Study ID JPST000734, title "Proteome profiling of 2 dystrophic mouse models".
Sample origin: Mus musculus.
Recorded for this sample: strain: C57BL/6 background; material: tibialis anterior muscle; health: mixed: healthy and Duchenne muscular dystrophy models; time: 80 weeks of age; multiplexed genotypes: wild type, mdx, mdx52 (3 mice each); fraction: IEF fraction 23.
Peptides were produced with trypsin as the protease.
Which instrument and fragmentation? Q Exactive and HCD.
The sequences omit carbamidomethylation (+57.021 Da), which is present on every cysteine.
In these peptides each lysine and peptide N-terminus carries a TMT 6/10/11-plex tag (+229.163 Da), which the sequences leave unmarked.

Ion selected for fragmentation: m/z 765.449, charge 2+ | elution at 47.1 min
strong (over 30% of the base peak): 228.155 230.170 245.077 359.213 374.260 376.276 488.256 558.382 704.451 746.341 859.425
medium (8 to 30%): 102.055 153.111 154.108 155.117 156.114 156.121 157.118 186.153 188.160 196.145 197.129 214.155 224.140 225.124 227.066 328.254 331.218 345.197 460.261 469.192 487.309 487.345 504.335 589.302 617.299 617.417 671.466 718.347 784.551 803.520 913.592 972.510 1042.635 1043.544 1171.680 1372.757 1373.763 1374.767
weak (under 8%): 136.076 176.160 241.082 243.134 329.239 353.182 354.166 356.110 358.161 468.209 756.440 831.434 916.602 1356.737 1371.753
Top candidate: EEEELIS[Dehydrated]LK
Chance of being right: 0.90
Modified residues: dehydration on S7; Molecular formula: C63[13C]8H118N12[15N]2O22; Monoisotopic mass: 1528.8754 Da; Share of listed intensity explained: 49%; Measured neutral mass: 1528.883 Da; Stretches of unproven order: S7-L8
Interpreted peaks: 376.276 [y1+], 558.382 [y3+], 671.466 [y4+], 784.551 [y5+], 913.592 [y6+], 1042.635 [y7+], 1171.680 [y8+], 359.213 [b1+], 488.256 [b2+], 617.299 [b3+], 746.341 [b4+], 859.425 [b5+], 972.510 [b6+], 331.218 [a1+], 460.261 [a2+], 589.302 [a3+], 718.347 [a4+], 831.434 [a5+], 756.440 [prec-H2O++], 102.055 [immonium E], 230.170 [intact tag]